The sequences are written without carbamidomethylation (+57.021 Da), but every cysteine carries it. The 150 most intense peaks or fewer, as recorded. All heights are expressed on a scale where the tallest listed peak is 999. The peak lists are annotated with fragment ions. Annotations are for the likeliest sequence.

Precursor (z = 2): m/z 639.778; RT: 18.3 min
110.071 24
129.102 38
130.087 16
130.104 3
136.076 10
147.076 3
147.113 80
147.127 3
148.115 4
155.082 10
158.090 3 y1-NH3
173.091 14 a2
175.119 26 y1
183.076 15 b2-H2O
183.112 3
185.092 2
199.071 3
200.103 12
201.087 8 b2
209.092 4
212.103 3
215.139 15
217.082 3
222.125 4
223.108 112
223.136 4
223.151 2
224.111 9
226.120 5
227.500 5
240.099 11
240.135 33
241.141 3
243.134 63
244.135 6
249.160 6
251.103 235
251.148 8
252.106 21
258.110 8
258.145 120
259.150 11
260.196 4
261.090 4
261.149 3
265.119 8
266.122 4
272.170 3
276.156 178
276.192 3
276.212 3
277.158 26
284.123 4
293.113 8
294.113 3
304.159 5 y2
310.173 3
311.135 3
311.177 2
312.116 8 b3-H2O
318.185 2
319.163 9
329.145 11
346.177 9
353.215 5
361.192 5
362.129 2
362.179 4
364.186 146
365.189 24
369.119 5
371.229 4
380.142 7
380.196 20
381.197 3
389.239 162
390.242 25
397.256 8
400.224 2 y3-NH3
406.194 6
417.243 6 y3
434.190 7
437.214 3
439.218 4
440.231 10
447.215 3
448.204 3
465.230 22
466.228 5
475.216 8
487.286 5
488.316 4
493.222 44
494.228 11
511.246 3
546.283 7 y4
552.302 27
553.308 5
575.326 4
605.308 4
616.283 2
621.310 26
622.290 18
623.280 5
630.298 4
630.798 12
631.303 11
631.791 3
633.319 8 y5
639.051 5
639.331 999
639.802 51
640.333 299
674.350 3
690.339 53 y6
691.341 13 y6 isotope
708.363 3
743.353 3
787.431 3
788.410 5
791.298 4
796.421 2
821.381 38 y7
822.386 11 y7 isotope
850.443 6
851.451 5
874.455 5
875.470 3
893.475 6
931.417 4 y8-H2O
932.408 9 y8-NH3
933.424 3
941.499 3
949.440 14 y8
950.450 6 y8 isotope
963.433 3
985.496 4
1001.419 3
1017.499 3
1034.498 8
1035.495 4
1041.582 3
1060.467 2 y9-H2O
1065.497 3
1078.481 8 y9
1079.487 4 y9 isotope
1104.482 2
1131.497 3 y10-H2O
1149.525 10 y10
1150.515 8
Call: EAEQMGSELER (confidence 0.90)
Modifications: none
Calculated mass: 1277.5558 Da
Matched intensity: 8%
From protein: Nuclear mitotic apparatus protein 1 (NUMA1, A0ABI0P0E9)
Taxon: Bos taurus
Neutral mass: 1277.541 Da

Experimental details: The sample derives from Bos taurus. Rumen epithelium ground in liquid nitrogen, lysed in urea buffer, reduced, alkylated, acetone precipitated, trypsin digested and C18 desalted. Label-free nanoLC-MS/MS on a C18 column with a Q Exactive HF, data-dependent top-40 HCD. The sample: strain: Holstein; material: rumen epithelium. Proteolysis was carried out with trypsin. The mass spectrometer used was Q Exactive HF, with HCD as the fragmentation method.